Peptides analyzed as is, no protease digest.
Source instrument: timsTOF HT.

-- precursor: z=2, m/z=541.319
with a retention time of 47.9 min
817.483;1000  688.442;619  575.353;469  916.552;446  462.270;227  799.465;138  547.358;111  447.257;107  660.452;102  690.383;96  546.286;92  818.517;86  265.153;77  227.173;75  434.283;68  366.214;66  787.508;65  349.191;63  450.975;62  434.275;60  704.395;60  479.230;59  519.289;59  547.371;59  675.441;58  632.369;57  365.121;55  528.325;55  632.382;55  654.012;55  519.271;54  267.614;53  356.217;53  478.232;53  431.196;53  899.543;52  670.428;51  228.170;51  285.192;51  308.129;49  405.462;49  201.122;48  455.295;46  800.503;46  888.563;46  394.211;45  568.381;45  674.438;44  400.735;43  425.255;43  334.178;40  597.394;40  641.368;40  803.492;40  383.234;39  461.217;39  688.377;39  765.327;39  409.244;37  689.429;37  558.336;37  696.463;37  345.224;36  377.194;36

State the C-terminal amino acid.
Phenylalanine (F)

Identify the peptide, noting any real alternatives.
KGYLLLEVF [0.99]

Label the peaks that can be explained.
b(7) 817.483
b(6) 688.442
b(5) 575.353
b(8) 916.552
b(4) 462.270
b(7)-18 799.465
a(5) 547.358
internal GYLL 447.257
y(2) 265.153
internal LL 227.173
b(3) 349.191
a(4) 434.275
internal LLE 356.217
b(6)-18 670.428
b(7)-17^2 400.735
internal GYL 334.178
b(7)^2 409.244
b(5)-17 558.336

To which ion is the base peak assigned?
mz=817.483; ion=b(7); description=the first 7 residues (KGYLLLE), charge 1+

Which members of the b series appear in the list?
b3, b4, b5, b6, b7 and b8.